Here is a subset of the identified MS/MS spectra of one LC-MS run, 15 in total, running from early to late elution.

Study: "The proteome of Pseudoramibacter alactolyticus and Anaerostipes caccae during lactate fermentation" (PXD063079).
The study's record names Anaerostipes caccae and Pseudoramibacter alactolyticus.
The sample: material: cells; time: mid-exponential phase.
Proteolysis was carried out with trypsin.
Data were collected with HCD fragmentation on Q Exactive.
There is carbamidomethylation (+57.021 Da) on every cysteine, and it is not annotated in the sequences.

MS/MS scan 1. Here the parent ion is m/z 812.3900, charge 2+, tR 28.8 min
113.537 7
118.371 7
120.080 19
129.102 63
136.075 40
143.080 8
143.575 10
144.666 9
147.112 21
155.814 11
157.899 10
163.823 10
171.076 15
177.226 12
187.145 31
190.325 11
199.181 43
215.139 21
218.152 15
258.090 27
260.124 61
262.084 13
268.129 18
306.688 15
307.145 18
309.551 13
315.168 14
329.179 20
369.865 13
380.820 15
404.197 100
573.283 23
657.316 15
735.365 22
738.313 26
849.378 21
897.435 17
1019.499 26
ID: TLNM[Oxidation]QGLNVTMPCK via the M+1 peak
Match confidence: high
Other contenders: none close
Matched intensity: 40%; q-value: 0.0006; Order not shown by the fragments: T1-L2, M4-Q5, G6-N8, V9-M11
Fragment ions:
113.537 7 ?
118.371 7 ?
120.080 19 ?
129.102 63 y1-H2O
136.075 40 ?
143.080 8 ?
143.575 10 ?
144.666 9 ?
147.112 21 y1
155.814 11 ?
157.899 10 ?
163.823 10 ?
171.076 15 ?
177.226 12 ?
187.145 31 a2
190.325 11 ?
199.181 43 ?
215.139 21 b2
218.152 15 ?
258.090 27 ?
260.124 61 ?
262.084 13 ?
268.129 18 ?
306.688 15 ?
307.145 18 y2
309.551 13 ?
315.168 14 int(NVT)
329.179 20 b3
369.865 13 ?
380.820 15 ?
404.197 100 y3
573.283 23 ?
657.316 15 ?
735.365 22 y6
738.313 26 ?
849.378 21 ?
897.435 17 ?
1019.499 26 y9

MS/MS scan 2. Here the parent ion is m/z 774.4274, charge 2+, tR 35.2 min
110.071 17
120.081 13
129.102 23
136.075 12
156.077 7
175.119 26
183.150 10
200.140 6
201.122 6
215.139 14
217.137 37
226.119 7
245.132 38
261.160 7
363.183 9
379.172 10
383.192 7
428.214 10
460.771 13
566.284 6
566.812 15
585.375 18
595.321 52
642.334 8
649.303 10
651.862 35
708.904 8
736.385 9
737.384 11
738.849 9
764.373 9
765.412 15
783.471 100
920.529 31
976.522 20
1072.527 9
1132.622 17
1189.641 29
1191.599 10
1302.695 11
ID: MLIGPDHPTPISIR via the M+1 peak
Match confidence: high
Other contenders: none close
Matched intensity: 70%; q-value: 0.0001; Order not shown by the fragments: M1-L2, P5-D6, P8-T9, P10-I13
Fragment ions:
110.071 17 imm. H
120.081 13 ?
129.102 23 ?
136.075 12 ?
156.077 7 ?
175.119 26 y1
183.150 10 ?
200.140 6 ?
201.122 6 int(IS)
215.139 14 ?
217.137 37 a2
226.119 7 ?
245.132 38 b2
261.160 7 ?
363.183 9 ?
379.172 10 ?
383.192 7 int(IGPD)
428.214 10 ?
460.771 13 y8++
566.284 6 ?
566.812 15 y10++
585.375 18 y5
595.321 52 y11++
642.334 8 ?
649.303 10 ?
651.862 35 y12++
708.904 8 ?
736.385 9 a7
737.384 11 a7 isotope
738.849 9 ?
764.373 9 b7
765.412 15 precursor-NH3++
783.471 100 y7
920.529 31 y8
976.522 20 ?
1072.527 9 ?
1132.622 17 y10
1189.641 29 y11
1191.599 10 ?
1302.695 11 y12

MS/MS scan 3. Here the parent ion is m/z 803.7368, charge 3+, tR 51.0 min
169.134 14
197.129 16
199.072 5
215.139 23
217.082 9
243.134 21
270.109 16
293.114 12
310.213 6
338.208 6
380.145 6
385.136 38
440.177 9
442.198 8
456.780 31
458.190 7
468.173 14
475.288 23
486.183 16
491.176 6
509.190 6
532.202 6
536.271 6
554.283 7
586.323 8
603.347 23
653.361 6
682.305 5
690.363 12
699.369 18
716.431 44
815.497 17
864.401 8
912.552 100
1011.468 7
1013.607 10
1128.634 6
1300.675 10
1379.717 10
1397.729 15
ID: ELLSEYEFPGDDTPVIQGSALK via the M+1 peak
Match confidence: high
Other contenders: none close
Matched intensity: 89%; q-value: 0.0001; Order not shown by the fragments: E1-L2, L3-E7, G10-D11, G18-K22
Fragment ions:
169.134 14 int(PV-CO)
197.129 16 int(PV)
199.072 5 int(SE-H2O)
215.139 23 a2
217.082 9 int(SE)
243.134 21 b2
270.109 16 int(PGD)
293.114 12 int(EY)
310.213 6 int(PVI)
338.208 6 b3-H2O
380.145 6 int(SEY)
385.136 38 int(PGDD)
440.177 9 ?
442.198 8 ?
456.780 31 y9++
458.190 7 ?
468.173 14 ?
475.288 23 y5
486.183 16 int(PGDDT)
491.176 6 ?
509.190 6 int(SEYE)
532.202 6 ?
536.271 6 ?
554.283 7 b5-H2O
586.323 8 y6-NH3
603.347 23 y6
653.361 6 ?
682.305 5 ?
690.363 12 y14-H2O++
699.369 18 y14++
716.431 44 y7
815.497 17 y8
864.401 8 b7
912.552 100 y9
1011.468 7 b8
1013.607 10 y10
1128.634 6 y11
1300.675 10 y13
1379.717 10 y14-H2O
1397.729 15 y14

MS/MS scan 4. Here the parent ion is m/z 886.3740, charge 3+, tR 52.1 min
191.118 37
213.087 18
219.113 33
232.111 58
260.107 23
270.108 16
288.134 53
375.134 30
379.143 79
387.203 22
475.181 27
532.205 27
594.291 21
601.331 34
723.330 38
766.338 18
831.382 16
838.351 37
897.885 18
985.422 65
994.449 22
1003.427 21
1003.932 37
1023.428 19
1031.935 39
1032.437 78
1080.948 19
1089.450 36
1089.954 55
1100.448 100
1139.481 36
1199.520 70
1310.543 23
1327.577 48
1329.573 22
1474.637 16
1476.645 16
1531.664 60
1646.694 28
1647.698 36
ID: FACVDGPDFDGFQVDFDECMKR via the M+2 peak
Match confidence: high
Other contenders: none close
Matched intensity: 82%; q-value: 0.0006; Order not shown by the fragments: F1-A2, P7-F9, C19-R22
Fragment ions:
191.118 37 a2
213.087 18 int(PD)
219.113 33 b2
232.111 58 int(CV-CO)
260.107 23 int(CV)
270.108 16 int(DGP)
288.134 53 ?
375.134 30 int(CVD)
379.143 79 b3
387.203 22 ?
475.181 27 int(PDFD)
532.205 27 int(PDFDG)
594.291 21 y4
601.331 34 ?
723.330 38 y5
766.338 18 y12++
831.382 16 ?
838.351 37 y6
897.885 18 ?
985.422 65 y7
994.449 22 ?
1003.427 21 y16++
1003.932 37 y16++ isotope
1023.428 19 y17-NH3++
1031.935 39 y17++
1032.437 78 y17++ isotope
1080.948 19 ?
1089.450 36 y18++
1089.954 55 y18++ isotope
1100.448 100 y8
1139.481 36 ?
1199.520 70 y9
1310.543 23 y10-NH3
1327.577 48 y10
1329.573 22 ?
1474.637 16 y11
1476.645 16 ?
1531.664 60 y12
1646.694 28 y13
1647.698 36 y13 isotope

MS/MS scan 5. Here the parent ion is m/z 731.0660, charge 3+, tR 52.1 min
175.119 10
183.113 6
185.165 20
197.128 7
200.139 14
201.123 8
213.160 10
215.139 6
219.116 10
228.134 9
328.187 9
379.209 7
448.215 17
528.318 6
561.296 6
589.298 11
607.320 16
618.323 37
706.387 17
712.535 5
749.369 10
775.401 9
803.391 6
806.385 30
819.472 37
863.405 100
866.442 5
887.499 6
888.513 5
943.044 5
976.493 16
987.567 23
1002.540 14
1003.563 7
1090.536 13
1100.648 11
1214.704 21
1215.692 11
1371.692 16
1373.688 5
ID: IVDLGAHIPAINIGGMGISGER via the M+1 peak
Match confidence: high
Other contenders: none close
Matched intensity: 78%; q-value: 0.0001; Order not shown by the fragments: I1-V2, L4-H7, P9-A10, S19-E21
Fragment ions:
175.119 10 y1
183.113 6 int(IS-H2O)
185.165 20 a2
197.128 7 ?
200.139 14 int(IN-CO)
201.123 8 int(IS)
213.160 10 b2
215.139 6 ?
219.116 10 ?
228.134 9 int(IN)
328.187 9 b3
379.209 7 int(LGAH)
448.215 17 y4
528.318 6 ?
561.296 6 y5
589.298 11 ?
607.320 16 ?
618.323 37 y6
706.387 17 b7
712.535 5 ?
749.369 10 y7
775.401 9 ?
803.391 6 ?
806.385 30 y8
819.472 37 b8
863.405 100 y9
866.442 5 y18-H2O++
887.499 6 ?
888.513 5 ?
943.044 5 ?
976.493 16 y10
987.567 23 b10
1002.540 14 ?
1003.563 7 ?
1090.536 13 y11
1100.648 11 b11
1214.704 21 b12
1215.692 11 ?
1371.692 16 y14
1373.688 5 ?

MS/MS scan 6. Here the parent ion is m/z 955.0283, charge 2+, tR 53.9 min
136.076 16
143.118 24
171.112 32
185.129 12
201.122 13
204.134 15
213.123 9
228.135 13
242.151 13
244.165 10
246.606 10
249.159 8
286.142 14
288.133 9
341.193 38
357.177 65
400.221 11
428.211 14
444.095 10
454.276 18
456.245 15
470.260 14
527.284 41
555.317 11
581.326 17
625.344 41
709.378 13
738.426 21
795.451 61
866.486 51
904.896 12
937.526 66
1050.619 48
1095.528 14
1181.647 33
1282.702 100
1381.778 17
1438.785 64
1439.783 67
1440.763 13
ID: AVADLGVTMLAAGIGNIHGK via the M+1 peak
Match confidence: high
Other contenders: none close
Matched intensity: 83%; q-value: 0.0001; Order not shown by the fragments: A1-V2, G15-N16, G19-K20
Fragment ions:
136.076 16 ?
143.118 24 a2
171.112 32 b2
185.129 12 int(LA)
201.122 13 int(VT)
204.134 15 y2
213.123 9 ?
228.135 13 int(NI)
242.151 13 b3
244.165 10 ?
246.606 10 ?
249.159 8 ?
286.142 14 int(VAD)
288.133 9 ?
341.193 38 y3
357.177 65 b4
400.221 11 ?
428.211 14 ?
444.095 10 ?
454.276 18 y4
456.245 15 ?
470.260 14 b5
527.284 41 b6
555.317 11 ?
581.326 17 ?
625.344 41 y6
709.378 13 b8-H2O
738.426 21 y7
795.451 61 y8
866.486 51 y9
904.896 12 ?
937.526 66 y10
1050.619 48 y11
1095.528 14 ?
1181.647 33 y12
1282.702 100 y13
1381.778 17 y14
1438.785 64 y15
1439.783 67 y15 isotope
1440.763 13 ?

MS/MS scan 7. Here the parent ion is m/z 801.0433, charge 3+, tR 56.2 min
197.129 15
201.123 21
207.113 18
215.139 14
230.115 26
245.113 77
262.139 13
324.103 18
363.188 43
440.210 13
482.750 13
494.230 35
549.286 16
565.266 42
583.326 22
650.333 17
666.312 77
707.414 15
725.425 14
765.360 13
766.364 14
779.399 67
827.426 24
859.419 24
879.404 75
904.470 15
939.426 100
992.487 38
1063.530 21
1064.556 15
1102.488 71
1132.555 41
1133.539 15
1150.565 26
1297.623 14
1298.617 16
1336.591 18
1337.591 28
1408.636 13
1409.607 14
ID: KCFITN[Deamidated]GGIASFYCITAMTDK via the M+2 peak
Match confidence: fairly high
Other contenders: none close
Matched intensity: 80%; Order not shown by the fragments: K1-I4, D20-K21
Fragment ions:
197.129 15 int(IT-H2O)
201.123 21 ?
207.113 18 ?
215.139 14 int(IT)
230.115 26 ?
245.113 77 y2-NH3
262.139 13 y2
324.103 18 int(YC)
363.188 43 y3
440.210 13 b8++
482.750 13 ?
494.230 35 y4
549.286 16 b4
565.266 42 y5
583.326 22 ?
650.333 17 b5
666.312 77 y6
707.414 15 ?
725.425 14 ?
765.360 13 b6
766.364 14 b6 isotope
779.399 67 y7
827.426 24 ?
859.419 24 ?
879.404 75 b8
904.470 15 ?
939.426 100 y8
992.487 38 b9
1063.530 21 b10
1064.556 15 ?
1102.488 71 y9
1132.555 41 b11-H2O
1133.539 15 b11-NH3
1150.565 26 b11
1297.623 14 b12
1298.617 16 b12 isotope
1336.591 18 y11
1337.591 28 y11 isotope
1408.636 13 ?
1409.607 14 ?

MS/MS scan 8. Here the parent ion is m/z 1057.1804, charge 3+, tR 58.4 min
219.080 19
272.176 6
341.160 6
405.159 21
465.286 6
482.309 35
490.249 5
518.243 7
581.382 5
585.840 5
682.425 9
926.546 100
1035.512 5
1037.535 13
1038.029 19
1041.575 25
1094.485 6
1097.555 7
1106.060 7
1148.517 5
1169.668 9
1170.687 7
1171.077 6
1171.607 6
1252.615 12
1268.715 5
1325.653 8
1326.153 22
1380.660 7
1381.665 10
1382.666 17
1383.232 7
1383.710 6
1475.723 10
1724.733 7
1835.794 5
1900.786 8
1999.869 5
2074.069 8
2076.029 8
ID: AM[Oxidation]WIFYEHPETTFDDVKDPFTVPPLR via the M+2 peak
Match confidence: fairly high
Other contenders: none close
Matched intensity: 70%; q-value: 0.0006; Order not shown by the fragments: A1-M2, F5-E7, P9-V16, P19-F20, P23-R26
Fragment ions:
219.080 19 b2
272.176 6 ?
341.160 6 b3-CH4SO
405.159 21 b3
465.286 6 y4-NH3
482.309 35 y4
490.249 5 a4
518.243 7 b4
581.382 5 y5
585.840 5 ?
682.425 9 y6
926.546 100 y8
1035.512 5 ?
1037.535 13 y18++
1038.029 19 y18++ isotope
1041.575 25 y9
1094.485 6 b8
1097.555 7 y19-NH3++
1106.060 7 y19++
1148.517 5 ?
1169.668 9 y10
1170.687 7 ?
1171.077 6 ?
1171.607 6 ?
1252.615 12 ?
1268.715 5 ?
1325.653 8 y22++
1326.153 22 y22++ isotope
1380.660 7 ?
1381.665 10 ?
1382.666 17 ?
1383.232 7 ?
1383.710 6 ?
1475.723 10 ?
1724.733 7 ?
1835.794 5 b15-CH4SO
1900.786 8 ?
1999.869 5 ?
2074.069 8 y18
2076.029 8 ?

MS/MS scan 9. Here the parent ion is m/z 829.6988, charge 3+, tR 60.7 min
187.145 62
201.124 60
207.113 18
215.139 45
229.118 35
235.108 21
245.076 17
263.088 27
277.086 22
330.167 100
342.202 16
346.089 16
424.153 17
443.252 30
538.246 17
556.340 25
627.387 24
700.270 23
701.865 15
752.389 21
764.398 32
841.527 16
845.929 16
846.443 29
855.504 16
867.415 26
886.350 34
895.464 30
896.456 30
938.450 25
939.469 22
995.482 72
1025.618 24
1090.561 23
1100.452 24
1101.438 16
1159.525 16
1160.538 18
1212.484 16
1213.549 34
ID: TLDLLEEDDDVQDVWHNWDE via the M+1 peak
Match confidence: fairly high
Other contenders: none close
Matched intensity: 39%; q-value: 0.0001; Order not shown by the fragments: T1-L2, E6-Q12, D13-V14, H16-W18, D19-E20
Fragment ions:
187.145 62 a2
201.124 60 ?
207.113 18 ?
215.139 45 b2
229.118 35 ?
235.108 21 ?
245.076 17 y2-H2O
263.088 27 y2
277.086 22 ?
330.167 100 b3
342.202 16 int(LDL)
346.089 16 int(DDD)
424.153 17 ?
443.252 30 b4
538.246 17 int(DVWH)
556.340 25 b5
627.387 24 ?
700.270 23 y5
701.865 15 ?
752.389 21 ?
764.398 32 ?
841.527 16 ?
845.929 16 ?
846.443 29 ?
855.504 16 ?
867.415 26 ?
886.350 34 y6
895.464 30 ?
896.456 30 ?
938.450 25 ?
939.469 22 ?
995.482 72 ?
1025.618 24 ?
1090.561 23 ?
1100.452 24 y8
1101.438 16 ?
1159.525 16 ?
1160.538 18 ?
1212.484 16 ?
1213.549 34 ?

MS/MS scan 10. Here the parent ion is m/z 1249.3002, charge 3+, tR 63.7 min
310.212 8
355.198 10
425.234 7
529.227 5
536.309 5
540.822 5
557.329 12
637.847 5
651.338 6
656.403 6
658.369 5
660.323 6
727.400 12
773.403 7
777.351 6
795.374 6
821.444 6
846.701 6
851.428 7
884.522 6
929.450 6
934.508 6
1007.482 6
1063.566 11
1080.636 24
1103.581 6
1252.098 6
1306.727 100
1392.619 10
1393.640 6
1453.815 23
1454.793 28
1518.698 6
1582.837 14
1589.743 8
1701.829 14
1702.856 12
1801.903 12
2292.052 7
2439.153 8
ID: ITATGDTICDEKSPVILESMEFPEPVIDVAIEPK via the M+2 peak
Match confidence: fairly high
Other contenders: none close
Matched intensity: 62%; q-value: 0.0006; Order not shown by the fragments: I1-T7, C9-S13, P14-I16, L17-M20, P23-E24, P25-V26, I27-D28, A30-K34
Fragment ions:
310.212 8 int(PVI)
355.198 10 y3-H2O
425.234 7 ?
529.227 5 ?
536.309 5 int(PEPVI)
540.822 5 y10++
557.329 12 y5
637.847 5 ?
651.338 6 int(PEPVID)
656.403 6 y6
658.369 5 ?
660.323 6 b7
727.400 12 y13++
773.403 7 b8
777.351 6 ?
795.374 6 ?
821.444 6 ?
846.701 6 ?
851.428 7 b16++
884.522 6 y8
929.450 6 ?
934.508 6 ?
1007.482 6 b19-NH3++
1063.566 11 ?
1080.636 24 y10
1103.581 6 ?
1252.098 6 ?
1306.727 100 y12
1392.619 10 b13
1393.640 6 ?
1453.815 23 y13
1454.793 28 ?
1518.698 6 ?
1582.837 14 y14
1589.743 8 ?
1701.829 14 b16
1702.856 12 ?
1801.903 12 ?
2292.052 7 ?
2439.153 8 ?

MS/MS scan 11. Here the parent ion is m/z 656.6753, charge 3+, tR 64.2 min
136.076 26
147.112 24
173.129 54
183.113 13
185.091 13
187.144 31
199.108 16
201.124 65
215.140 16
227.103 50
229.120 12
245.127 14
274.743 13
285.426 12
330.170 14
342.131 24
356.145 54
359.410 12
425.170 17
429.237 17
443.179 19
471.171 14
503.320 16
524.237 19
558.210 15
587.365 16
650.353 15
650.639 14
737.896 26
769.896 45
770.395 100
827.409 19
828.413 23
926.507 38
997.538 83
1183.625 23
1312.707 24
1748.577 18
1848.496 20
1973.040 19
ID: VTLDPEESVAYIM[Oxidation]DKLK via the M+1 peak
Match confidence: high
Other contenders: none close
Matched intensity: 77%; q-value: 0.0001; Order not shown by the fragments: V1-T2, P5-E6, S8-V9, Y11-I12, D14-L16
Fragment ions:
136.076 26 imm. Y
147.112 24 y1
173.129 54 a2
183.113 13 b2-H2O
185.091 13 ?
187.144 31 int(TL-CO)
199.108 16 int(PE-CO)
201.124 65 b2
215.140 16 int(TL)
227.103 50 int(PE)
229.120 12 int(LD)
245.127 14 ?
274.743 13 ?
285.426 12 ?
330.170 14 ?
342.131 24 int(DPE)
356.145 54 int(PEE)
359.410 12 ?
425.170 17 ?
429.237 17 b4
443.179 19 int(PEES)
471.171 14 int(DPEE)
503.320 16 y4
524.237 19 ?
558.210 15 ?
587.365 16 ?
650.353 15 y5
650.639 14 ?
737.896 26 y13-CH4SO++
769.896 45 y13++
770.395 100 y13++ isotope
827.409 19 y14++
828.413 23 ?
926.507 38 y7
997.538 83 y8
1183.625 23 y10
1312.707 24 y11
1748.577 18 ?
1848.496 20 ?
1973.040 19 ?

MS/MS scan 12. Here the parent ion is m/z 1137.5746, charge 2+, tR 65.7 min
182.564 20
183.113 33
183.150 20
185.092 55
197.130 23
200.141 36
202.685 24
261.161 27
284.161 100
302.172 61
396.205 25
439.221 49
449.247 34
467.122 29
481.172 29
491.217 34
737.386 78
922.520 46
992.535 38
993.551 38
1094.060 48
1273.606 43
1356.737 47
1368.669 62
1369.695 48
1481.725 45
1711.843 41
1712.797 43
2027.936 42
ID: TTVFLDDINDFAAINAIYEK via the M+1 peak
Match confidence: fairly high
Other contenders: none close
Matched intensity: 47%; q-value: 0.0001; Order not shown by the fragments: T1-V3, D6-I8, N9-F11, A12-I14, N15-I17, Y18-K20
Fragment ions:
182.564 20 ?
183.113 33 ?
183.150 20 ?
185.092 55 b2-H2O
197.130 23 ?
200.141 36 ?
202.685 24 ?
261.161 27 int(FL)
284.161 100 b3-H2O
302.172 61 b3
396.205 25 ?
439.221 49 y3
449.247 34 b4
467.122 29 ?
481.172 29 ?
491.217 34 int(FLDD)
737.386 78 y6
922.520 46 ?
992.535 38 y9
993.551 38 ?
1094.060 48 ?
1273.606 43 ?
1356.737 47 ?
1368.669 62 y12
1369.695 48 ?
1481.725 45 ?
1711.843 41 y15
1712.797 43 ?
2027.936 42 ?

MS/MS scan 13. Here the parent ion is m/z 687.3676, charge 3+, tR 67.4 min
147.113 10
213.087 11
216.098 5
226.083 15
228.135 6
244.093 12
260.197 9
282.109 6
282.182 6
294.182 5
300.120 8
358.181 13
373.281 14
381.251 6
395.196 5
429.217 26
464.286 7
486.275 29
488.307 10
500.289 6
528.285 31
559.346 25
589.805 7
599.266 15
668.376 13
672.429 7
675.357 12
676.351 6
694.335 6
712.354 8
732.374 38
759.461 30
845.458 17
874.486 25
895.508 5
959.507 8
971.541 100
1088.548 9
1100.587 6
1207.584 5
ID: M[Oxidation]PLAVFGLNEPDSIADLLK via the M+1 peak
Match confidence: fairly high
Other contenders: none close
Matched intensity: 94%; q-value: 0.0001; Order not shown by the fragments: M1-L3
Fragment ions:
147.113 10 y1
213.087 11 int(PD)
216.098 5 int(NE-CO)
226.083 15 int(NE-H2O)
228.135 6 int(LN)
244.093 12 int(NE)
260.197 9 y2
282.109 6 int(PDS-H2O)
282.182 6 int(PLA)
294.182 5 b3-CH4SO
300.120 8 int(PDS)
358.181 13 b3
373.281 14 y3
381.251 6 int(PLAV)
395.196 5 ?
429.217 26 b4
464.286 7 b5-CH4SO
486.275 29 y9++
488.307 10 y4
500.289 6 a5
528.285 31 b5
559.346 25 y5
589.805 7 ?
599.266 15 int(PDSIAD)
668.376 13 b7-CH4SO
672.429 7 y6
675.357 12 b6
676.351 6 ?
694.335 6 ?
712.354 8 ?
732.374 38 b7
759.461 30 y7
845.458 17 b8
874.486 25 y8
895.508 5 b9-CH4SO
959.507 8 b9
971.541 100 y9
1088.548 9 b10
1100.587 6 y10
1207.584 5 ?

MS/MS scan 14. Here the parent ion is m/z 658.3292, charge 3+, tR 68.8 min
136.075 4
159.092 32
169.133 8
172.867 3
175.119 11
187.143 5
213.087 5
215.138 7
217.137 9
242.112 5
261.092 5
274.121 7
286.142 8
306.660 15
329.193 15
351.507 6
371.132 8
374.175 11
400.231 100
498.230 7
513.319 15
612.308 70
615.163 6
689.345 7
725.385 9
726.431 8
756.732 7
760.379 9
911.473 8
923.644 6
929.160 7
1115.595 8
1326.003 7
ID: IMELMAAVDSWIPDPQR via the M+1 peak
Match confidence: high
Other contenders: none close
Matched intensity: 71%; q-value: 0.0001; Order not shown by the fragments: I1-E3, L4-A6, V8-S10, P13-D14, P15-Q16
Fragment ions:
136.075 4 ?
159.092 32 imm. W
169.133 8 ?
172.867 3 ?
175.119 11 y1
187.143 5 ?
213.087 5 int(PD)
215.138 7 ?
217.137 9 a2
242.112 5 ?
261.092 5 int(ME)
274.121 7 int(SW)
286.142 8 int(AVD)
306.660 15 y5++
329.193 15 ?
351.507 6 ?
371.132 8 ?
374.175 11 b3
400.231 100 y3
498.230 7 y4-NH3
513.319 15 ?
612.308 70 y5
615.163 6 ?
689.345 7 b6
725.385 9 y6
726.431 8 ?
756.732 7 ?
760.379 9 b7
911.473 8 y7
923.644 6 ?
929.160 7 ?
1115.595 8 ?
1326.003 7 ?

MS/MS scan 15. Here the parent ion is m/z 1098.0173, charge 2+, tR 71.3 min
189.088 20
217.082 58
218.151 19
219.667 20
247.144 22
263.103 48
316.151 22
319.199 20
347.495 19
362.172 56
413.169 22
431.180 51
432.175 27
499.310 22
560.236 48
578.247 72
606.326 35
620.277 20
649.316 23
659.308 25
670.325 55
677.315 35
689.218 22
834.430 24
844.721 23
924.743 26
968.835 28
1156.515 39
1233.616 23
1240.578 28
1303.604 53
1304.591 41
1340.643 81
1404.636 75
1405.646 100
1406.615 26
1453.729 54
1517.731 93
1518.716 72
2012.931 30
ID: SEVDFVITFEELDGM[Oxidation]FTAK via the M+1 peak
Match confidence: high
Other contenders: none close
Matched intensity: 70%; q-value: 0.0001; Order not shown by the fragments: S1-E2, E10-D13, G14-F16, A18-K19
Fragment ions:
189.088 20 a2
217.082 58 b2
218.151 19 y2
219.667 20 ?
247.144 22 int(FV)
263.103 48 int(DF)
316.151 22 b3
319.199 20 y3
347.495 19 ?
362.172 56 int(VDF)
413.169 22 b4-H2O
431.180 51 b4
432.175 27 ?
499.310 22 ?
560.236 48 b5-H2O
578.247 72 b5
606.326 35 y6-CH4SO
620.277 20 ?
649.316 23 ?
659.308 25 b6-H2O
670.325 55 y6
677.315 35 b6
689.218 22 ?
834.430 24 ?
844.721 23 ?
924.743 26 ?
968.835 28 ?
1156.515 39 y10
1233.616 23 ?
1240.578 28 ?
1303.604 53 y11
1304.591 41 ?
1340.643 81 y12-CH4SO
1404.636 75 y12
1405.646 100 y12 isotope
1406.615 26 ?
1453.729 54 y13-CH4SO
1517.731 93 y13
1518.716 72 ?
2012.931 30 ?